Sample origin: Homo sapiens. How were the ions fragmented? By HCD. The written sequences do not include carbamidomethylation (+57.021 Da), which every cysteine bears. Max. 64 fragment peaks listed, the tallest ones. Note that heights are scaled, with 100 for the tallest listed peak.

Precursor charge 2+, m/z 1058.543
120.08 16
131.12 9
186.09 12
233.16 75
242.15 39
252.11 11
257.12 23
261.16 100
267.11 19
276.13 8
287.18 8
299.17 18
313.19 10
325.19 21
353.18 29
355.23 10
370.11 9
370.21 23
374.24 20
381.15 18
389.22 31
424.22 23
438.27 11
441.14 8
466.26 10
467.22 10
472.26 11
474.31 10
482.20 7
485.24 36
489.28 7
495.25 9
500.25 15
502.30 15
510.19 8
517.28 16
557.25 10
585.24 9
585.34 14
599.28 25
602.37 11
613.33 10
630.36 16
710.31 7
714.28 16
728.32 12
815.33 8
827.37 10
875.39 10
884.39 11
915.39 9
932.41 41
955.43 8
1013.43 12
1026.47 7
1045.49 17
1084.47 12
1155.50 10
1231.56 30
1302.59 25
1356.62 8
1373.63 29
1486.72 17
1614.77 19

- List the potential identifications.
  1. LFLQGALAAGEIGFENHETV	very strong, 99%

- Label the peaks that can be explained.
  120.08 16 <F immonium>
131.12 9 <n/a>
186.09 12 <internal QG>
233.16 75 <a2>
242.15 39 <internal LQ>
252.11 11 <internal NH>
257.12 23 <internal QGA>
261.16 100 <b2>
267.11 19 <internal HE>
276.13 8 <n/a>
287.18 8 <n/a>
299.17 18 <internal LQG>
313.19 10 <internal GALA>
325.19 21 <n/a>
353.18 29 <n/a>
355.23 10 <n/a>
370.11 9 <n/a>
370.21 23 <internal LQGA>
374.24 20 <b3>
381.15 18 <internal ENH>
389.22 31 <internal FLQ>
424.22 23 <n/a>
438.27 11 <n/a>
441.14 8 <n/a>
466.26 10 <n/a>
467.22 10 <y4-H2O>
472.26 11 <n/a>
474.31 10 <a4>
482.20 7 <internal NHET>
485.24 36 <y4>
489.28 7 <n/a>
495.25 9 <n/a>
500.25 15 <n/a>
502.30 15 <b4>
510.19 8 <internal ENHE>
517.28 16 <n/a>
557.25 10 <n/a>
585.24 9 <n/a>
585.34 14 <n/a>
599.28 25 <y5>
602.37 11 <a6>
613.33 10 <b6-NH3>
630.36 16 <b6>
710.31 7 <y6-H2O>
714.28 16 <n/a>
728.32 12 <y6>
815.33 8 <n/a>
827.37 10 <n/a>
875.39 10 <y7>
884.39 11 <n/a>
915.39 9 <y8-NH3>
932.41 41 <y8>
955.43 8 <n/a>
1013.43 12 <n/a>
1026.47 7 <n/a>
1045.49 17 <y9>
1084.47 12 <n/a>
1155.50 10 <n/a>
1231.56 30 <y11>
1302.59 25 <y12>
1356.62 8 <y13-NH3>
1373.63 29 <y13>
1486.72 17 <y14>
1614.77 19 <y16>

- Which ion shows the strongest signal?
  At m/z 261.16: b2, corresponding to the first 2 residues (LF), charge 1+.